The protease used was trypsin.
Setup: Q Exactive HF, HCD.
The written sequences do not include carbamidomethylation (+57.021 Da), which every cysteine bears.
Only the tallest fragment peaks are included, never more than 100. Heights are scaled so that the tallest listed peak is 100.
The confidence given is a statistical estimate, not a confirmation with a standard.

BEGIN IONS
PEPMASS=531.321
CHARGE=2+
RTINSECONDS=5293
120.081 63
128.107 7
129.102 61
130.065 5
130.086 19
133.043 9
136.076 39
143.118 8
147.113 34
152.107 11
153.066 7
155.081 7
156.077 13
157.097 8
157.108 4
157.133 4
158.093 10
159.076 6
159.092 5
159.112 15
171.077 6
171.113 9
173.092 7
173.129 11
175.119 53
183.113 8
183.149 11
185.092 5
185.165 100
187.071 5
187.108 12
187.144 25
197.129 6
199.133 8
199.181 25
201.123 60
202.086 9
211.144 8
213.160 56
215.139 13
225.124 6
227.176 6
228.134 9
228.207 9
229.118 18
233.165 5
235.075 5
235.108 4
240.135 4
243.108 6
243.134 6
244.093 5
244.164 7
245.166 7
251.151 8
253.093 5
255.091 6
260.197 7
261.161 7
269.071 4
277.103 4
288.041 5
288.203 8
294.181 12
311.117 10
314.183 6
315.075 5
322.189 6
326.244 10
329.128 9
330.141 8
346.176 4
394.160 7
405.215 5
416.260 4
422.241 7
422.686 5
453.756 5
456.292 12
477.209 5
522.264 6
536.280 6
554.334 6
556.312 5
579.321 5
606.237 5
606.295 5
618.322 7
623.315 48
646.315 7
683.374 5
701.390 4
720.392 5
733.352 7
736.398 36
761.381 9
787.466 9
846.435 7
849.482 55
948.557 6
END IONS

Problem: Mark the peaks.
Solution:
  147.113 y1
  294.181 y2
  422.241 y3
  536.280 y4
  623.315 y5
  736.398 y6
  849.482 y7
  948.557 y8
  213.160 b2
  326.244 b3
  129.102 y1-H2O
  130.086 y1-NH3
  405.215 y3-NH3
  185.165 a2
  330.141 internal SNQ
  477.209 internal SNQF
  120.081 Imm-F

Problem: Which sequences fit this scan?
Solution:
1. LVLISNQFK 0.99

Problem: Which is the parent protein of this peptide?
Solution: Exportin-5 (XPO5, Q9HAV4), residues 652 to 660.